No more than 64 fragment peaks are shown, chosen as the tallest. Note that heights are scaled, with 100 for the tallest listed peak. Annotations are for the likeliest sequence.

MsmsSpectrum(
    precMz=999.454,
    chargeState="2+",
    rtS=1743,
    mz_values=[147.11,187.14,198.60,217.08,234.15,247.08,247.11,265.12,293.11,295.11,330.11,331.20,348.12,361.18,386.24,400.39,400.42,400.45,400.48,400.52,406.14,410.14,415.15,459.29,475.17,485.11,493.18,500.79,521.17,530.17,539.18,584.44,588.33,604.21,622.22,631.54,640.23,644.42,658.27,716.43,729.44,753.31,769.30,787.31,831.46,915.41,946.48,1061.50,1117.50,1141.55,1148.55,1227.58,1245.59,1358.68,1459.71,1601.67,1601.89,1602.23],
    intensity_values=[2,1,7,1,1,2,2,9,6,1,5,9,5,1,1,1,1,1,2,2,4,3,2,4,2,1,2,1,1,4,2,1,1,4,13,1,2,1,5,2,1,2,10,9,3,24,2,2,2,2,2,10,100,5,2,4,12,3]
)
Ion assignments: 147.11 y1, 234.15 y2, 331.20 y3, 459.29 y4, 588.33 y5, 716.43 y6, 831.46 y7, 946.48 y8, 1061.50 y9, 1148.55 y10, 1245.59 y11, 1358.68 y12, 1459.71 y13, 293.11 b2, 539.18 b4, 640.23 b5, 753.31 b6, 1227.58 y11-H2O, 406.14 b3-H2O, 521.17 b4-H2O, 622.22 b5-H2O, 265.12 a2, 217.08 internal-DT, 247.08 internal-MD, 295.11 internal-YM, 330.11 internal-MDT-H2O, 348.12 internal-MDT, 386.24 internal-KEK, 410.14 internal-YMD, 415.15 internal-PSDD, 530.17 internal-PSDDD, 658.27 internal-PSDDDK
Rank 1: EYMDTIPSDDDKEKPSK - high, 99%
Modified residues: none; Elemental formula: C84H132N20O34S; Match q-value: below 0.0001; Precursor neutral mass: 1996.893 Da

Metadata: organism=Schistosoma mansoni. Sample details: material: esophageal fragment; time: adult, 45 days after mouse infection. Proteins were cut into peptides with trypsin.